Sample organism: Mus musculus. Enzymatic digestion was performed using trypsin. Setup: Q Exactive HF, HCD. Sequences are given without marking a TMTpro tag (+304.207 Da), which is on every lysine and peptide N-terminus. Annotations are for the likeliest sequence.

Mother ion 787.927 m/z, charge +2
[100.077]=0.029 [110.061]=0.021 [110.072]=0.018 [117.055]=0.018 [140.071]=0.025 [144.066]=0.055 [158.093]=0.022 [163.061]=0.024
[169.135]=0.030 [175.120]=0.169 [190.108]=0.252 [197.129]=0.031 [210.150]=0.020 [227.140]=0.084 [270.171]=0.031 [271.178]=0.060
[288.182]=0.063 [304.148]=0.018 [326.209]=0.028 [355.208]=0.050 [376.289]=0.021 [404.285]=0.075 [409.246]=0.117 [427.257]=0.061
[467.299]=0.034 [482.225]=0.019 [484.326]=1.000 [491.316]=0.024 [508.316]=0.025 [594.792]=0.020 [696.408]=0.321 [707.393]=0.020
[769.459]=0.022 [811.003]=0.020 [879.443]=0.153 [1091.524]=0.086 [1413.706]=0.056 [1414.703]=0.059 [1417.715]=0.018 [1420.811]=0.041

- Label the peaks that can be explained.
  {"484.326": "y4", "696.408": "y6", "175.120": "y1", "879.443": "b6", "1091.524": "b8", "404.285": "b1", "271.178": "y2-NH3", "467.299": "y4-NH3", "197.129": "int(PV)", "169.135": "int(PV-CO)", "491.316": "b2", "158.093": "y1-NH3", "376.289": "a1", "707.393": "b4"}

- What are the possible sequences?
  VSSEGDPDPVLR [99%]

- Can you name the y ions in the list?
  y1, y4 and y6.